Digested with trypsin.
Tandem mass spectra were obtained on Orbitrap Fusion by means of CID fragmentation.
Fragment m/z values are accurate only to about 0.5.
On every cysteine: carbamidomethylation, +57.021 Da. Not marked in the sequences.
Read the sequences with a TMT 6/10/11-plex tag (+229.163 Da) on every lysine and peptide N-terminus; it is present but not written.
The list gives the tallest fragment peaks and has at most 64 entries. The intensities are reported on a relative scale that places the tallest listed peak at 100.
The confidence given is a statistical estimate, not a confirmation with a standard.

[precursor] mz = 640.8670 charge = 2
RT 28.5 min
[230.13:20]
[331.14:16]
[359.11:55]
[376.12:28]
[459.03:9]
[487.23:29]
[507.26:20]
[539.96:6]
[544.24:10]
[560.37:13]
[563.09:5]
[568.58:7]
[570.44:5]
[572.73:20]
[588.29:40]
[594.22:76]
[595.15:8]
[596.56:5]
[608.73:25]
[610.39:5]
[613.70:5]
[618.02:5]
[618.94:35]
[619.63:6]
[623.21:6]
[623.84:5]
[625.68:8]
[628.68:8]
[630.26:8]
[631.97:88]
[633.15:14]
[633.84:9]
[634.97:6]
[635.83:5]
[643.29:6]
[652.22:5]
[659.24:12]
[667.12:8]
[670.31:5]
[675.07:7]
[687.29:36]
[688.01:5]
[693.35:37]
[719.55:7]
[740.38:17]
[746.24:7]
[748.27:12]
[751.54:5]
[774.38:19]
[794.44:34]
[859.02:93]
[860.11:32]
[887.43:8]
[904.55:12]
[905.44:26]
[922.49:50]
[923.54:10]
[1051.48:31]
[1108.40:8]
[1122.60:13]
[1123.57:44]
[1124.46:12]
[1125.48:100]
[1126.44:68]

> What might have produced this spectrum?
EQTVSMK
Chance of being right: 0.99

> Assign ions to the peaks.
331.14 = a1, 359.11 = b1, 376.12 = y1, 487.23 = b2, 507.26 = y2, 560.37 = a3, 588.29 = b3, 594.22 = y3, 595.15 = y3 isotope, 631.97 = p-H2O++, 670.31 = b4-NH3, 687.29 = b4, 693.35 = y4, 774.38 = b5, 794.44 = y5, 887.43 = b6-H2O, 904.55 = y6-H2O, 905.44 = b6, 922.49 = y6, 923.54 = y6 isotope

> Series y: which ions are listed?
y1, y2, y3, y4, y5 and y6.

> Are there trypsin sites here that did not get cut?
None.

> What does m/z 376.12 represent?
The ion y1 accounts for m/z 376.12: the last residue (K), charge 1+.